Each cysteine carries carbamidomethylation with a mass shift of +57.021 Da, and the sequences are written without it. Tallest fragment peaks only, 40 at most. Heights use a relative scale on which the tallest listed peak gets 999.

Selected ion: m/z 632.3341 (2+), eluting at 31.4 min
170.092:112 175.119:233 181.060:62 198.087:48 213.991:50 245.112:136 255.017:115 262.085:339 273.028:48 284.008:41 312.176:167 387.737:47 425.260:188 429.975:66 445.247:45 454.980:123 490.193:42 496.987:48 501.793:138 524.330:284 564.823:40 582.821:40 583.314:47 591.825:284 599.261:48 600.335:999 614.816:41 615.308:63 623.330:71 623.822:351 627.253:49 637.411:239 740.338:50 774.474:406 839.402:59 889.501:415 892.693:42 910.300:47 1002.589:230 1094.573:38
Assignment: NM(+15.99)IDHIVLHR
Est. probability: 0.99
Formula: C54H90N18O15S
Calculated mass: 1262.6554 Da
Precursor mass error: -1.4 ppm
Intensity explained: 76%
Bonds covered: 8 of 9
Protein: Zinc finger protein 462 (ZNF462, Q96JM2)
Residues: 2268-2277
Protein's organism: Homo sapiens
Residues whose order the peaks leave open: N1-M2
Matched peaks: 600.335 [parent-CH4SO++] | 889.501 [y7] | 774.474 [y6] | 623.822 [parent-NH3++] | 262.085 [b2] | 524.330 [y4] | 637.411 [y5] | 175.119 [y1] | 1002.589 [y8] | 425.260 [y3] | 312.176 [y2] | 501.793 [y8++] | 623.330 [parent-H2O++] | 839.402 [b7] | 740.338 [b6] | 627.253 [b5] | 198.087 [b2-CH4SO] | 599.261 [a5] | 387.737 [y6++] | 445.247 [y7++] | 490.193 [b4]

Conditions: Organism: Homo sapiens. Cleavage enzyme: trypsin. The technique used to fragment the peptides was HCD.